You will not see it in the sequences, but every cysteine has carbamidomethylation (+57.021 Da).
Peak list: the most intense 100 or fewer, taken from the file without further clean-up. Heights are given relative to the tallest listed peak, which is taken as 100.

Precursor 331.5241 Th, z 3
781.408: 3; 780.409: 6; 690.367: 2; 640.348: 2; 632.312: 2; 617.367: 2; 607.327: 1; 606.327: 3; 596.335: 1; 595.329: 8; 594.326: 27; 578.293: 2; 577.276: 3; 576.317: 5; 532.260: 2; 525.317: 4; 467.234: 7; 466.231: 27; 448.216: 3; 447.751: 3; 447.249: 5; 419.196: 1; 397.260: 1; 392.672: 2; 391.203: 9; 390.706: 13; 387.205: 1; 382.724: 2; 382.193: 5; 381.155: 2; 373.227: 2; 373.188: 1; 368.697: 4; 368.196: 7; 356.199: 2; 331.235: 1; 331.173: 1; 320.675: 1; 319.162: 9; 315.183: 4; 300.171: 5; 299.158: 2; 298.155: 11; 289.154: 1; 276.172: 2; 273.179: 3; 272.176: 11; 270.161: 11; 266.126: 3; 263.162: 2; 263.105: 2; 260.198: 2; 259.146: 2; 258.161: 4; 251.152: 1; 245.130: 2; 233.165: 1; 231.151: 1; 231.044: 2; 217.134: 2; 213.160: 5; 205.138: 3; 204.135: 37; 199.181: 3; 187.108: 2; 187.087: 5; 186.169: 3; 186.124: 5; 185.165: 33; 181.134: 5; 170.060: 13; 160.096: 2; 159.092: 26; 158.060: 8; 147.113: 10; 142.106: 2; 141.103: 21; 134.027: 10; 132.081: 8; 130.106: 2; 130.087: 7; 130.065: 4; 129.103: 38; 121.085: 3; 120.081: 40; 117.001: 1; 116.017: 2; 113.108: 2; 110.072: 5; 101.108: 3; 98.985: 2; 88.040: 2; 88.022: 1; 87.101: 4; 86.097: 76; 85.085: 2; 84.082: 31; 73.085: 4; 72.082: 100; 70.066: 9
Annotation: V immonium 72.082 | V immonium M+1 73.085 | K-NH3 immonium 84.082 | K-NH3 immonium M+1 85.085 | L/I immonium 86.097 | L/I immonium M+1 87.101 | D immonium 88.040 | K immonium 101.108 | F immonium 120.081 | F immonium M+1 121.085 | y(1)-H2O 129.103 | y(1)-NH3 130.087 | y(1)-H2O M+1 130.106 | y(1) 147.113 | W immonium 159.092 | W immonium M+1 160.096 | a(2) 185.165 | y(2)-H2O 186.124 | a(2) M+1 186.169 | y(2)-NH3 187.108 | y(2) 204.135 | y(2) M+1 205.138 | b(2) 213.160 | internal FD 263.105 | internal LW-CO 272.176 | internal LW-CO M+1 273.179 | internal KF 276.172 | y(5)-NH3++ 289.154 | internal LW 300.171 | internal WK 315.183 | y(3) 319.162 | y(6)-NH3++ 382.193 | y(6)++ 390.706 | y(7)++ 447.249 | y(7)++ M+1 447.751 | y(4)-H2O 448.216 | y(4) 466.231 | y(4) M+1 467.234 | y(5)-H2O 576.317 | internal WKFD 577.276 | y(5) 594.326 | y(5) M+1 595.329 | y(5) M+2 596.335 | y(6) 780.409 | y(6) M+1 781.408
Suggested sequence: VLWKFDGK
Chance of being right: 0.99
Mods: none; Formula: C49H73N11O11; Intensity explained: 74%; Backbone bonds with an ion: 7 of 7; Measured neutral mass: 991.550 Da; Stretches of unproven order: none

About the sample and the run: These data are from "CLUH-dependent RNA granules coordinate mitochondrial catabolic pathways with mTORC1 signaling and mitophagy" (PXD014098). Taxon: Mus musculus. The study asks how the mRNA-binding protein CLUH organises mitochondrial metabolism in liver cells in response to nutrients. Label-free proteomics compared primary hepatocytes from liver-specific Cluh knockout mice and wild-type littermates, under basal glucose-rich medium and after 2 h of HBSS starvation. Enzymatic digestion was performed using trypsin. Recorded with HCD fragmentation (instrument: Q Exactive).